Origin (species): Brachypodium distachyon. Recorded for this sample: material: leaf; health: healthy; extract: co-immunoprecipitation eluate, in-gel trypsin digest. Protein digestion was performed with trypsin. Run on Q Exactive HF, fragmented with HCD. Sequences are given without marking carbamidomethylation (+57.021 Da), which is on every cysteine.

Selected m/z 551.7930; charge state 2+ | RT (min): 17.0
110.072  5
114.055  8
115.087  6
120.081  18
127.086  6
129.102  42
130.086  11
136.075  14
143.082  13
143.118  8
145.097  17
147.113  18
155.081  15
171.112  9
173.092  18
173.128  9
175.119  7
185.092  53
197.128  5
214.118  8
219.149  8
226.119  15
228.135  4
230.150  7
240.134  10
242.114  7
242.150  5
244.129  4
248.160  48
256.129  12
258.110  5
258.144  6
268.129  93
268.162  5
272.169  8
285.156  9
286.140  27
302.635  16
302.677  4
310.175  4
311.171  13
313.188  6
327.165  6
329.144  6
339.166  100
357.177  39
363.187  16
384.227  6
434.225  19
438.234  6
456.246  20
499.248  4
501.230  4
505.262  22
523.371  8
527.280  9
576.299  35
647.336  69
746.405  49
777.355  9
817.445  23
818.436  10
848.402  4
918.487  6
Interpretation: (+42.01)-AATAVAAAADTK
Assignment confidence: 0.99
Close rivals: none
Molecular formula: C46H79N13O18 | Precursor mass error: +4.4 ppm | Intensity explained: 81% | Bond coverage: 11 of 11 | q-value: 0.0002 | From protein: UTP--glucose-1-phosphate uridylyltransferase (LOC100830469, I1ISL8) | Position in protein: 2-13 | Organism: Brachypodium distachyon | Measured neutral mass: 1101.571 Da | Order taken from the database: none
Peak assignments:
110.072  5 unknown
114.055  8 b1
115.087  6 internal AA-28
120.081  18 unknown
127.086  6 unknown
129.102  42 y1-18
130.086  11 y1-17
136.075  14 unknown
143.082  13 internal AA
143.118  8 internal AV-28
145.097  17 internal AT-28
147.113  18 y1
155.081  15 internal AT-18
171.112  9 internal AV
173.092  18 internal AT
173.128  9 unknown
175.119  7 unknown
185.092  53 b2
197.128  5 unknown
214.118  8 internal AAA
219.149  8 unknown
226.119  15 internal ATA-18
228.135  4 unknown
230.150  7 y2-18
240.134  10 unknown
242.114  7 unknown
242.150  5 internal AVA
244.129  4 internal ATA
248.160  48 y2
256.129  12 unknown
258.110  5 internal AAD
258.144  6 a3
268.129  93 b3-18
268.162  5 unknown
272.169  8 unknown
285.156  9 internal AAAA
286.140  27 b3
302.635  16 unknown
302.677  4 unknown
310.175  4 unknown
311.171  13 unknown
313.188  6 internal AVAA
327.165  6 unknown
329.144  6 internal AAAD
339.166  100 b4-18
357.177  39 b4
363.187  16 y3
384.227  6 unknown
434.225  19 y4
438.234  6 b5-18
456.246  20 b5
499.248  4 unknown
501.230  4 unknown
505.262  22 y5
523.371  8 unknown
527.280  9 b6
576.299  35 y6
647.336  69 y7
746.405  49 y8
777.355  9 unknown
817.445  23 y9
818.436  10 unknown
848.402  4 unknown
918.487  6 y10